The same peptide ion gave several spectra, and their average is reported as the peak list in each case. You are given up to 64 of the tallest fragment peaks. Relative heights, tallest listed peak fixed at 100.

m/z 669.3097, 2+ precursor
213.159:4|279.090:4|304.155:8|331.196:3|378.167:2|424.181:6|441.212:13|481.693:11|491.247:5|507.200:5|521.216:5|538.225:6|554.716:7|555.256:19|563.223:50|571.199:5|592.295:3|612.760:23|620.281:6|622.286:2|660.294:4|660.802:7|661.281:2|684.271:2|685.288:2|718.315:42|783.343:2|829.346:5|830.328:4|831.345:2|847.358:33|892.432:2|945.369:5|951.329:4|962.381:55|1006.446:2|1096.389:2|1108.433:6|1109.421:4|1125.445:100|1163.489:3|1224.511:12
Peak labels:
  213.16 b_2+
  279.09 internal-YD
  304.16 y_2+
  424.18 y_6++
  441.21 y_3+
  481.69 y_7++
  491.25 b_4+
  507.20 internal-VYDE
  538.23 y_4-NH3+
  554.72 y_8-NH3++
  555.26 y_4+
  563.22 y_8++
  571.20 internal-YDEY
  592.30 a_5+
  612.76 y_9++
  620.28 b_5+
  660.29 precursor-H2O++
  718.32 y_5+
  783.34 b_6+
  829.35 y_6-H2O+
  830.33 y_6-NH3+
  831.35 y_6-NH3+ 13C
  847.36 y_6+
  945.37 y_7-NH3+
  962.38 y_7+
  1108.43 y_8-NH3+
  1109.42 y_8-NH3+ 13C
  1125.45 y_8+
  1163.49 b_9+
  1224.51 y_9+
Best hit: IVYDEYNHER
Probability correct: 0.99
Competing matches: nothing close
Elemental formula: C59H84N16O20
Explained intensity: 93%
Bonds covered: 9 of 9
Residues whose order the peaks leave open: none

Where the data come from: The sample was obtained from Zea mays. Ions fragmented via CID.